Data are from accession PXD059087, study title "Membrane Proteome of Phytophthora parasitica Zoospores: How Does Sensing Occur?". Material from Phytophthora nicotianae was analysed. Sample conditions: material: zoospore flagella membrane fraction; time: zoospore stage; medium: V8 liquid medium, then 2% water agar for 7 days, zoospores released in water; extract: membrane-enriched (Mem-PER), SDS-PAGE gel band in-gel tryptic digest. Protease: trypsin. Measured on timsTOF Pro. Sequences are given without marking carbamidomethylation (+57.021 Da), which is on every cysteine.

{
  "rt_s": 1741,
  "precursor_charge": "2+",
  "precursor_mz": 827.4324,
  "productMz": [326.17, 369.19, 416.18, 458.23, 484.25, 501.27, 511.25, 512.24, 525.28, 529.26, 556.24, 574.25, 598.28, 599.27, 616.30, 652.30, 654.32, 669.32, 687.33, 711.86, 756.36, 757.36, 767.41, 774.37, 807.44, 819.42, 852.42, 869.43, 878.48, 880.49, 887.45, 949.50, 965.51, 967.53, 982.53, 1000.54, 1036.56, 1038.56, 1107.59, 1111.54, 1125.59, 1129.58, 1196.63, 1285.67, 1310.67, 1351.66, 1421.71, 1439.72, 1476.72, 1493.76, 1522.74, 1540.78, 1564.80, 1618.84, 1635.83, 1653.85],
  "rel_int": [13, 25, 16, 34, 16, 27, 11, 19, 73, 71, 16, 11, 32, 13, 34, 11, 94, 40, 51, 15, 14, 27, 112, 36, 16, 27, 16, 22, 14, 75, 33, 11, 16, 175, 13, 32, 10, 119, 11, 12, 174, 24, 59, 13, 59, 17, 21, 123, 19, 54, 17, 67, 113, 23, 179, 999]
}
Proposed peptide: ITENASASLLEGVHAAA [secure]
Modifications: none; Formula: C70H116N20O26; Calculated mass: 1652.8370 Da; Precursor error: +8.0 ppm; Share of listed intensity explained: 87%; Cleavages seen: 15 of 16; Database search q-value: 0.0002; Precursor neutral mass: 1652.850 Da; Order taken from the database: G12-V13
Marked peaks: b3-18 326.17; y4 369.19; internal-TENA 416.18; b4 458.23; a5 501.27; b5-18 511.25; b5-17 512.24; y6 525.28; b5 529.26; b6-18 598.28; b6-17 599.27; b6 616.30; y7 654.32; b7-18 669.32; b7 687.33; b14(2+) 711.86; b8-18 756.36; y8 767.41; b8 774.37; b9-18 869.43; y9 880.49; b9 887.45; y10 967.53; b10-18 982.53; b10 1000.54; y11 1038.56; y12-18 1107.59; y12 1125.59; b11 1129.58; y13 1196.63; b13 1285.67; y14 1310.67; y15-18 1421.71; y15 1439.72; b15 1493.76; y16-18 1522.74; y16 1540.78; b16 1564.80; p 1653.85